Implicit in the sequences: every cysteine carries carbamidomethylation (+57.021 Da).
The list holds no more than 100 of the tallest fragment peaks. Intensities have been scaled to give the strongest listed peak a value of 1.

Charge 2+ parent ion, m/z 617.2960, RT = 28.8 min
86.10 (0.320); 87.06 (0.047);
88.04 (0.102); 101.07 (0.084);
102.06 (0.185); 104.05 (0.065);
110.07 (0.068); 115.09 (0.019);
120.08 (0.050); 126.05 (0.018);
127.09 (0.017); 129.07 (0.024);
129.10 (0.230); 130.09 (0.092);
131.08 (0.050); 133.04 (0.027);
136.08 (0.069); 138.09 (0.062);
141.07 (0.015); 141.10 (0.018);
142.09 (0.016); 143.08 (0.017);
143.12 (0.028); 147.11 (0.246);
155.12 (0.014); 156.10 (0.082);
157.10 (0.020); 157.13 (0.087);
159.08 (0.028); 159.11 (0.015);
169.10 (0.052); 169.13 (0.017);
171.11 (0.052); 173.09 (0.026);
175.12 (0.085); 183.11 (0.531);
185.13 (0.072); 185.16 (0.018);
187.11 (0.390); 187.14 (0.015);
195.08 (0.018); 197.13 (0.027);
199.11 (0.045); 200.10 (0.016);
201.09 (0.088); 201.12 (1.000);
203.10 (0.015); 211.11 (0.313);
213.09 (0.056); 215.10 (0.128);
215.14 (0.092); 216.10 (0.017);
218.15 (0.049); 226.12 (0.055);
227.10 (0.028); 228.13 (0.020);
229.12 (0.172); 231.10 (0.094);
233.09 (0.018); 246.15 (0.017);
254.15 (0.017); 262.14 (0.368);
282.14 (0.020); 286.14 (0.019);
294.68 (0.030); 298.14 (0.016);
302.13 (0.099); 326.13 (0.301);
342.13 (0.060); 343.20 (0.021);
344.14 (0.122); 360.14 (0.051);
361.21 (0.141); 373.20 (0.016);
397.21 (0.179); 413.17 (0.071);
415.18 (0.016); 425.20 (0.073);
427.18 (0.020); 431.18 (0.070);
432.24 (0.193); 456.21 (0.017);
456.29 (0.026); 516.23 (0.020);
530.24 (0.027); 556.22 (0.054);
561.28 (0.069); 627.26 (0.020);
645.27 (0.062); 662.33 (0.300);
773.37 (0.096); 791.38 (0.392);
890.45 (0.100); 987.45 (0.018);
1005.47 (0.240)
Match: EVDVETEAVDK
Probability: 0.99
Modifications: none
Elemental formula: C51H84N12O23
Precursor mass error: +0.2 ppm
Explained intensity: 66%
Backbone bonds with an ion: 9 of 10
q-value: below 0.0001
Observed mass: 1232.577 Da
Residues the ladder does not order: E1-V2
Explained peaks: 201.12 a2; 791.38 y7; 187.11 internal-VD-CO; 262.14 y2; 211.11 b2-H2O; 326.13 b3-H2O; 662.33 y6; 147.11 y1; 1005.47 y9; 129.10 y1-H2O; 432.24 y4; 102.06 a1; 229.12 b2; 361.21 y3; 215.10 internal-VD; 344.14 b3; 88.04 D immonium; 890.45 y8; 302.13 internal-TEA; 773.37 y7-H2O; 231.10 internal-ET; 130.09 y1-NH3; 201.09 internal-EA; 425.20 b4-H2O; 431.18 internal-ETEA; 561.28 y5; 342.13 internal-ETE-H2O; 213.09 internal-ET-H2O; 171.11 internal-AV; 360.14 internal-ETE; 143.12 internal-AV-CO; 173.09 internal-EA-CO; 286.14 internal-AVD; 415.18 internal-EAVD; 203.10 internal-ET-CO

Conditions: The sample is from Phaeocystis antarctica. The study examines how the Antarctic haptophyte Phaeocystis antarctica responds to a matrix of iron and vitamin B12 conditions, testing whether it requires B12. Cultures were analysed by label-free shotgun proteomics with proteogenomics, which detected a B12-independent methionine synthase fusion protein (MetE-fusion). The protease used was trypsin. Instrument of acquisition: Q Exactive.